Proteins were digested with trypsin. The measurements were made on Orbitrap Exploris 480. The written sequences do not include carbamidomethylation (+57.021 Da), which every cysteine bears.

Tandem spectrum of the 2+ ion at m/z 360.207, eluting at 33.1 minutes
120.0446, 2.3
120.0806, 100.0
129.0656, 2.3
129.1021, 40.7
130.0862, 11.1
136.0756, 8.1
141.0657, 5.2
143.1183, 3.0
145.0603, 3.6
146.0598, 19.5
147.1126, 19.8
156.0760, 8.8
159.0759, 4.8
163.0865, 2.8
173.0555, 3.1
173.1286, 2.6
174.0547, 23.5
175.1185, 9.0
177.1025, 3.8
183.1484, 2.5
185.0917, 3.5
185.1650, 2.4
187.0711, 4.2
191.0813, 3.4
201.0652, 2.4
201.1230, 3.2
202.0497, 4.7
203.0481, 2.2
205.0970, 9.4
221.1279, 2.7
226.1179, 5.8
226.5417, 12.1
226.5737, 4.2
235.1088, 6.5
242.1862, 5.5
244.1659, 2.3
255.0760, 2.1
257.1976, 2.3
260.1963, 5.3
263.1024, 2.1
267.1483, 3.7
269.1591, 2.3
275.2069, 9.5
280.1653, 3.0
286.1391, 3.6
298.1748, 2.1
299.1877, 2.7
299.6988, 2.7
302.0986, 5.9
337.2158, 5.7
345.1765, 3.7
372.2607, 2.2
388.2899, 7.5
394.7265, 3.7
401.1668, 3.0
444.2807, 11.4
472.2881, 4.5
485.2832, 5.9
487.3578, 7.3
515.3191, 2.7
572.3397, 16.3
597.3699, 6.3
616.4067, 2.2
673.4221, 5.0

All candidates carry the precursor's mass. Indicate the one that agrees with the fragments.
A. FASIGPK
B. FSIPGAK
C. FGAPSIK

C, peptide FGAPSIK.

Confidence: 98%
Peak labels: 147.1126 is y1; 260.1963 is y2; 444.2807 is y4; 515.3191 is y5; 572.3397 is y6; 205.0970 is b2; 129.1021 is y1-18; 130.0862 is y1-17; 242.1862 is y2-18; 177.1025 is a2; 226.1179 is int. GAP; 280.1653 is int. PSI-18; 298.1748 is int. PSI; 120.0806 is Imm-F